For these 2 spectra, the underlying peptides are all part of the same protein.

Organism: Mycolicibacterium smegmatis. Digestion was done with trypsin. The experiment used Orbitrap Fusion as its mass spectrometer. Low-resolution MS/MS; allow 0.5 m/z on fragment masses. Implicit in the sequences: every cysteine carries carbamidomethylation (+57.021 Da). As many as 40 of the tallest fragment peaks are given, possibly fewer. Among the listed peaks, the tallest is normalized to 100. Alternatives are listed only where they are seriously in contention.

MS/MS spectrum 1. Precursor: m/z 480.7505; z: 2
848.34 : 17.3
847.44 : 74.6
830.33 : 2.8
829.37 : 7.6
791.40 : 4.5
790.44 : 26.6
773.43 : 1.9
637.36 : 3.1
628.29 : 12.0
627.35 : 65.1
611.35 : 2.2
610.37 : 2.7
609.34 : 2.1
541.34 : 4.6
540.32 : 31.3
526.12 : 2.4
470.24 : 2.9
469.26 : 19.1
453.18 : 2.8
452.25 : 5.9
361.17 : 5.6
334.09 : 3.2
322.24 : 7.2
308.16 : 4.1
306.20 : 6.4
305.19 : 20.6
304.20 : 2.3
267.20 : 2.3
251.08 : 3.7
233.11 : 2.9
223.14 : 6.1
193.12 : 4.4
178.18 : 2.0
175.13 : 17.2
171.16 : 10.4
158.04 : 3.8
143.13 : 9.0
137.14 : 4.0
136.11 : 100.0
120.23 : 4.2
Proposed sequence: LGYSAFFR (prob. 99%)
Explained peaks: 136.11: imm. Y | 847.44: y7+ | 627.35: y5+ | 540.32: y4+ | 790.44: y6+ | 305.19: y2-NH3+ or y5-H2O++ | 469.26: y3+ | 848.34: y7+ iso1 | 175.13: y1+ | 628.29: y5+ iso1 | 171.16: b2+ | 143.13: a2+ | 829.37: y7-H2O+ | 322.24: y2+ | 452.25: y3-NH3+ | 541.34: y4+ iso1 | 791.40: y6+ iso1 | 120.23: imm. F | 158.04: y1-NH3+ | 334.09: b3+ | 470.24: y3+ iso1 | 610.37: y5-NH3+ | 304.20: y2-H2O+ | 609.34: y5-H2O+ | 773.43: y6-NH3+

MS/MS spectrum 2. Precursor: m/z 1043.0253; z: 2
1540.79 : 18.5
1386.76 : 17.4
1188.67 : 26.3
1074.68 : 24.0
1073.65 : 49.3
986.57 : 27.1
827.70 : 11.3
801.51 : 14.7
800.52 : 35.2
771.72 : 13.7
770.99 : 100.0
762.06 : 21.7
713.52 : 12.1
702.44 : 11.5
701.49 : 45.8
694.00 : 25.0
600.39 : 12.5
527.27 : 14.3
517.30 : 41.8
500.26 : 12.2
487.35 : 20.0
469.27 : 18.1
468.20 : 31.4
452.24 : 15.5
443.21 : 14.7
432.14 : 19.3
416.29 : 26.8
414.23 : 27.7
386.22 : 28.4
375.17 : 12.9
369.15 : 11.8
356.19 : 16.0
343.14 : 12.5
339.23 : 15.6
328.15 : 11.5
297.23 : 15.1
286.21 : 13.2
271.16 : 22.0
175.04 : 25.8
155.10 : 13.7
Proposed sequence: MAGDGLPGPTDSWVTLAGIAR (prob. 99%)
Explained peaks: 770.99: y15++ | 1073.65: y10+ | 701.49: y7+ | 517.30: a6+ | 800.52: y8+ | 414.23: b5-H2O+ | 986.57: y9+ | 416.29: y4+ | 1188.67: y11+ | 175.04: a2+ or y1+ | 694.00: y13++ | 1074.68: y10+ iso1 | 762.06: y15-H2O++ | 487.35: y5+ | 432.14: b5+ | 1540.79: y15+ | 1386.76: y13+ | 801.51: y8+ iso1 | 527.27: b6-H2O+ | 375.17: b4+ | 600.39: y6+ | 713.52: y14-H2O++ | 702.44: y7+ iso1 | 827.70: y16++

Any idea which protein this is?
Monooxygenase (MSMEG_0702, A0QQC1).

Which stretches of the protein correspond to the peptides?
LGYSAFFR (28-35), MAGDGLPGPTDSWVTLAGIAR (42-62).

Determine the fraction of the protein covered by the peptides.
29 of 310 amino acid residues (9%).